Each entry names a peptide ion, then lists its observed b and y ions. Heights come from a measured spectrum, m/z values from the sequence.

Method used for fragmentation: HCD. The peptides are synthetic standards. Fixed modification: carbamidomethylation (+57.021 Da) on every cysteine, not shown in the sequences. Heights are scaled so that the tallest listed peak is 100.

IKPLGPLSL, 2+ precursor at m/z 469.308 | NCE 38
132.102 100 y1
219.134 96 y2
242.186 14 b2
303.702 5 b6^2+
339.239 13 b3
429.271 13 y4
486.292 17 y5
509.345 15 b5
599.376 5 y6
606.397 20 b6
696.429 23 y7
719.481 5 b7
806.513 4 b8
824.524 18 y8

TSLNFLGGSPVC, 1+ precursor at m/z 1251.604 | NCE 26
375.170 100 y3
462.202 42 y4
563.282 31 b5
576.245 42 y6
689.329 52 y7
877.441 83 b9
950.440 26 y9

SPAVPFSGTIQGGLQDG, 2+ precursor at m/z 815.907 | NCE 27
185.092 10 b2
256.129 91 b3
319.125 45 y3
355.198 100 b4
546.252 19 y6
674.310 24 y7
844.420 10 b9
957.504 20 b10
1085.563 27 b11
1142.584 9 b12
1199.605 38 b13
1276.617 59 y13
1312.690 24 b14

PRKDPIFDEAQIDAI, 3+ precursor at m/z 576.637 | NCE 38
132.102 100 y1
203.139 43 y2
254.161 12 b2
354.214 13 b6^2+
427.748 13 b7^2+
431.250 8 y4
485.261 31 b8^2+
497.283 50 b4
549.783 42 b9^2+
585.301 73 b10^2+
649.330 77 b11^2+
707.420 36 b6
763.386 14 b13^2+
854.488 28 b7
969.515 32 b8
1098.558 20 b9
1169.595 16 b10
1297.654 10 b11

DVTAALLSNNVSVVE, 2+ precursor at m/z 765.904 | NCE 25
148.060 34 y1
215.103 8 b2
247.129 100 y2
316.150 14 b3
346.197 3 y3
387.187 13 b4
433.229 8 y4
458.225 35 b5
532.298 2 y5
571.309 41 b6
684.393 33 b7
760.384 3 y7
771.425 10 b8
847.416 6 y8
885.468 2 b9
960.500 7 y9
999.511 10 b10
1073.584 3 y10
1098.579 28 b11
1185.611 6 b12
1284.679 3 b13
1383.748 2 b14

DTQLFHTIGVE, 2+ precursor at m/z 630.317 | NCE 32
148.060 100 y1
217.082 13 b2
247.129 19 y2
304.150 9 y3
345.140 21 b3
458.225 12 b4
655.341 24 y6
742.352 20 b6
802.409 19 y7
843.400 30 b7
915.493 16 y8
956.484 12 b8
1013.505 90 b9
1112.573 16 b10